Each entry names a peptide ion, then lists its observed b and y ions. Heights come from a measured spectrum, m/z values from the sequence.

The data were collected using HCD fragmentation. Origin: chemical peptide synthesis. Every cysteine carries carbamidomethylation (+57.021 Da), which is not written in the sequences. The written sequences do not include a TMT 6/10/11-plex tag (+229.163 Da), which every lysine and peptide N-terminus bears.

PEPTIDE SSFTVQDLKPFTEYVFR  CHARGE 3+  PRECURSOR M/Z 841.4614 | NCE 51
175.119, 100 <y1>; 317.202, 69 <b1>; 322.187, 22 <y2>;
404.234, 90 <b2>; 421.256, 7 <y3>; 551.303, 78 <b3>;
584.319, 26 <y4>; 652.350, 78 <b4>; 713.362, 6 <y5>;
751.419, 19 <b5>; 814.409, 4 <y6>; 879.477, 9 <b6>;
961.478, 5 <y7>; 994.504, 37 <b7>; 1058.531, 20 <y8>;
1107.588, 5 <b8>

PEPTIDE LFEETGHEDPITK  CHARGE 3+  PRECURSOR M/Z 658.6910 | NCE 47
343.254, 92 <b1>; 376.276, 57 <y1>; 477.323, 100 <y2>;
490.323, 63 <b2>; 522.272, 5 <b7++>; 590.407, 24 <y3>;
619.365, 97 <b3>; 644.306, 4 <b9++>; 687.460, 64 <y4>;
748.408, 80 <b4>; 802.487, 6 <y5>; 849.456, 43 <b5>;
906.477, 59 <b6>; 931.530, 2 <y6>

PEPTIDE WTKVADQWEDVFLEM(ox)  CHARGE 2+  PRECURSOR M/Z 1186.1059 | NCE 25
166.053, 9 <y1>; 295.096, 16 <y2>; 408.180, 19 <y3>;
416.250, 4 <b1>; 555.248, 25 <y4>; 644.377, 2 <b7++>;
654.317, 6 <y5>; 737.416, 6 <b8++>; 769.344, 2 <y6>;
801.938, 15 <b9++>; 859.451, 67 <b10++>; 874.555, 4 <b3>;
908.985, 75 <b11++>; 973.624, 4 <b4>; 982.520, 95 <b12++>;
1039.062, 89 <b13++>; 1044.661, 5 <b5>; 1084.466, 3 <y8>;
1103.583, 100 <b14++>; 1159.688, 22 <b6>; 1212.524, 4 <y9>;
1287.746, 3 <b7>; 1473.825, 3 <b8>; 1602.868, 2 <b9>;
1717.895, 3 <b10>

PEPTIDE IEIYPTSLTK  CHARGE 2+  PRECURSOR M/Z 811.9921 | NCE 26
343.254, 31 <b1>; 376.276, 21 <y1>; 438.274, 3 <y6++>;
472.297, 53 <b2>; 477.323, 14 <y2>; 585.381, 54 <b3>;
590.407, 5 <y3>; 677.440, 8 <y4>; 748.444, 81 <b4>;
778.487, 6 <y5>; 875.540, 100 <y6>; 946.545, 3 <b6>;
1033.577, 4 <b7>; 1038.603, 50 <y7>; 1146.661, 5 <b8>;
1151.687, 25 <y8>; 1247.708, 7 <b9>; 1280.730, 32 <y9>

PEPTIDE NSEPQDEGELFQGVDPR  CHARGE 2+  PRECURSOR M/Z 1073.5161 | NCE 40
175.119, 38 <y1>; 272.172, 100 <y2>; 344.213, 11 <b1>;
431.245, 11 <b2>; 560.288, 17 <b3>; 657.341, 2 <b4>;
785.399, 2 <b5>; 900.426, 5 <b6>; 1029.469, 2 <b7>;
1086.490, 1 <b8>; 1117.564, 1 <y10>; 1215.533, 3 <b9>;
1328.617, 1 <b10>